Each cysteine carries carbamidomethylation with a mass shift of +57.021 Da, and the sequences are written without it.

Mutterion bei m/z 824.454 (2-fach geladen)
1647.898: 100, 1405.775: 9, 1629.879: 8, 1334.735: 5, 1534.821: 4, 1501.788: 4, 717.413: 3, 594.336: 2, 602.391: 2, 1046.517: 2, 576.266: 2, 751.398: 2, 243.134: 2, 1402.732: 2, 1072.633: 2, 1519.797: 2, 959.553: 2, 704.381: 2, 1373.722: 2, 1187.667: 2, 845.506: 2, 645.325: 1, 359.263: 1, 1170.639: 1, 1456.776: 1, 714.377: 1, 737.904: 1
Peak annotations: y3 at 359.263, y5 at 602.391, y6 at 717.413, y7 at 845.506, y8 at 959.553, y9 at 1072.633, y10 at 1187.667, y10++ at 594.336, y11 at 1334.735, y12 at 1405.775, y13 at 1534.821, b2 at 243.134, b5 at 576.266, b9 at 1046.517, b11++ at 645.325, b12 at 1402.732, b13 at 1501.788, b13++ at 751.398, y10-NH3 at 1170.639, precursor at 1647.898
Possible peptides: {"IEAFDLNKDKDLVK": 0.99}
PTMs: none
Chemical formula: C74H122N18O24
Monoisotopic mass: 1646.8879 Da
Bonds covered: 12 of 13
Protein: Thiol:disulfide interchange protein (D1632_15060, A0A3M7L8E8)
Protein positions: 52-65
Taxon: Chryseobacterium nematophagum
Residues whose order the peaks leave open: K10-D11

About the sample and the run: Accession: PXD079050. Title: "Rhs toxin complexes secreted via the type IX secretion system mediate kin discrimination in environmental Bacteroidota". Material from Chryseobacterium nematophagum was analysed. The sample: material: culture supernatant (secreted proteins); time: overnight culture; extract: TCA precipitation. Protein digestion was performed with trypsin. Measurements were performed with timsTOF HT as the instrument.